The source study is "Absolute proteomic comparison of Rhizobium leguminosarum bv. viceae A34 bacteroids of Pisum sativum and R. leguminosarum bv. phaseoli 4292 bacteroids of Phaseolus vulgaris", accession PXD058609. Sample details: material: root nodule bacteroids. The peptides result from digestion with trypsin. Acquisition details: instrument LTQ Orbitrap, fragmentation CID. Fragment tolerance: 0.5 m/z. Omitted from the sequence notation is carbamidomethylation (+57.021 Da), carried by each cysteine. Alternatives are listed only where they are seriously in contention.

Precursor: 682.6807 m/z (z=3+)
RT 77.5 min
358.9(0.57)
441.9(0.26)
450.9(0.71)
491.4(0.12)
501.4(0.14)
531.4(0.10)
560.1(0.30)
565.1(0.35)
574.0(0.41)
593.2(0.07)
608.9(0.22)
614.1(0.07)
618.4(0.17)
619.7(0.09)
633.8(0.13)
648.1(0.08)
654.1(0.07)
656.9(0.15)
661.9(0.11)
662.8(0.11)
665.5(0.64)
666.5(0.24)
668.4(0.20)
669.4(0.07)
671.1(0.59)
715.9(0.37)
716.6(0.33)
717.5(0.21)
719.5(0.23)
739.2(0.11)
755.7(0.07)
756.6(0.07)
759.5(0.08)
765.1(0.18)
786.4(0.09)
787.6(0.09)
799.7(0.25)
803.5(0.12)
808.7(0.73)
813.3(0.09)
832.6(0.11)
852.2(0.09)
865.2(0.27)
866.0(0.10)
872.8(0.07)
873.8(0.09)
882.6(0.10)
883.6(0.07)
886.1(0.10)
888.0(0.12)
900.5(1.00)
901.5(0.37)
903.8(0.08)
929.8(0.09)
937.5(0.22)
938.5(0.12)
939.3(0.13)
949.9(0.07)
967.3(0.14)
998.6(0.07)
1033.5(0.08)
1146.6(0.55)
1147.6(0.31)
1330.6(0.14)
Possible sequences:
#1 IGFLSFGHWTPSPQSQTR (0.99)
Modified residues: none; Calculated monoisotopic mass: 2045.0119 Da; Precursor mass error: +4.1 ppm; Precursor neutral mass: 2045.020 Da; Order not shown by the fragments: G2-F3, G7-W9, P13-Q14, S15-Q16, T17-R18
Ions assigned: {"491.4": "y4", "716.6": "y6", "358.9": "y6^2", "803.5": "y7", "900.5": "y8", "450.9": "y8^2", "501.4": "y9^2", "765.1": "y13^2", "808.7": "y14^2", "865.2": "y15^2", "967.3": "y17^2", "665.5": "b6", "1146.6": "b10", "574.0": "b10^2", "1330.6": "b12", "886.1": "b16^2", "786.4": "y7-NH3", "565.1": "b10-H2O^2", "656.9": "b12-H2O^2", "666.5": "b6 isotope", "901.5": "y8 isotope", "1147.6": "b10 isotope"}